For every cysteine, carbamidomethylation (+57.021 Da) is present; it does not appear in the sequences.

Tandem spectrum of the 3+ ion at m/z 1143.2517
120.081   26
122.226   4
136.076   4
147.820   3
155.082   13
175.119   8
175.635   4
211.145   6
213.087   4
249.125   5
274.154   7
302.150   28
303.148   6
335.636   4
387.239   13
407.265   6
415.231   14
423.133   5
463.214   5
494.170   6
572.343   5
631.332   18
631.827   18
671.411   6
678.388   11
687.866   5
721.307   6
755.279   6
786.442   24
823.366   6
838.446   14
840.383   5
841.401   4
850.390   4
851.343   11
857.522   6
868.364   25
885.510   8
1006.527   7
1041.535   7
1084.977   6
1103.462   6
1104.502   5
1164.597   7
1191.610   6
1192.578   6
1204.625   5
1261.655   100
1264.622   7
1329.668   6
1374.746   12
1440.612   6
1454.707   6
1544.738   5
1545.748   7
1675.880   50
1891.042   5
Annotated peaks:
175.119,y1
678.388,y6
1006.527,y9
1164.597,y11
1261.655,y12
631.332,y12++
1374.746,y13
687.866,y13++
1675.880,y16
838.446,y16++
423.133,b3
494.170,b4
755.279,b6
868.364,b7
851.343,b7-NH3
155.082,PG internal
211.145,IP internal
249.125,TF internal
302.150,PGF internal
415.231,PGFL internal
572.343,PIITF internal
671.411,PIITFV internal
120.081,immonium F
136.076,immonium Y
Interpretation: FCDAFNIPIITFVDVPGFLPGTAQEYGGIIR
Assignment confidence: 0.90
Mass error: +0.3 ppm
Bond coverage: 11 of 30
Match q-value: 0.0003
Precursor neutral mass: 3426.733 Da

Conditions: Proteolytic enzyme: trypsin. Acquired on Q Exactive HF.